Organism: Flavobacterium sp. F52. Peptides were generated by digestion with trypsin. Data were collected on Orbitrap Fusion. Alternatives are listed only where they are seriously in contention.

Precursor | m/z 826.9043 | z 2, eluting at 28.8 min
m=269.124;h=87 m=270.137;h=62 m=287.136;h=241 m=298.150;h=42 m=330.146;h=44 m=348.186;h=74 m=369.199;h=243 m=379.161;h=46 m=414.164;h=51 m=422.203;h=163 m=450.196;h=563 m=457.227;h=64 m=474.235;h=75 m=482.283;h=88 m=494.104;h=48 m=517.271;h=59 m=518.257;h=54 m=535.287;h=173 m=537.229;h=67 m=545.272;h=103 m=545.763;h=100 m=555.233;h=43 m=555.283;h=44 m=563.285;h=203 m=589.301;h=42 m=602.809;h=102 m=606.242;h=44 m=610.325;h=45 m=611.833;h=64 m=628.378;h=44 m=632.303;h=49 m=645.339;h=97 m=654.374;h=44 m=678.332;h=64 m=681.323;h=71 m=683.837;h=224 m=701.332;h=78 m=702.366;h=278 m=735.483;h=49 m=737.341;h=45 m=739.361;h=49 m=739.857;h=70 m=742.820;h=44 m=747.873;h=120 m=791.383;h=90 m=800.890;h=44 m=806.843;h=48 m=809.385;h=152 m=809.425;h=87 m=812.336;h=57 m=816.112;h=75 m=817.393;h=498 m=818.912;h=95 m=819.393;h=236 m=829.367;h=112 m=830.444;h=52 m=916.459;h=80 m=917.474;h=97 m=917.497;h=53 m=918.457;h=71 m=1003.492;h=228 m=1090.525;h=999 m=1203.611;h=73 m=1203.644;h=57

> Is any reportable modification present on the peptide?
None to report.

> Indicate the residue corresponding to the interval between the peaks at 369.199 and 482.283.
Subtraction gives 113.084, which matches the residue mass of leucine or isoleucine (L/I) (113.084).

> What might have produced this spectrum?
ASQYISSVDGYLGHR (99%)

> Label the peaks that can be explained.
y3 at 369.20; y4 at 482.28; y5 at 645.34; y6 at 702.37; y7 at 817.39; y8 at 916.46; y9 at 1003.49; y10 at 1090.53; y10^2+ at 545.76; y11 at 1203.61; y12^2+ at 683.84; y13^2+ at 747.87; y14^2+ at 791.38; b3 at 287.14; b4 at 450.20; b5 at 563.29; b7 at 737.34; b14^2+ at 739.86; y13-NH3^2+ at 739.36; b3-H2O at 269.12; b5-H2O at 545.27; b6-H2O at 632.30; b8-NH3 at 819.39; a4 at 422.20; a5 at 535.29; SQY internal at 379.16

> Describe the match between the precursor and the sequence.
A theoretical m/z of 826.9050 puts the error at -0.8 ppm.

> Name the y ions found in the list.
y3, y4, y5, y6, y7, y8, y9, y10, y11, y12, y13 and y14.

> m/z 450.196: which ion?
m/z 450.196 is labelled b4, which refers to the first 4 residues (ASQY), charge 1+.

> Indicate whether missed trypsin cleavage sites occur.
No.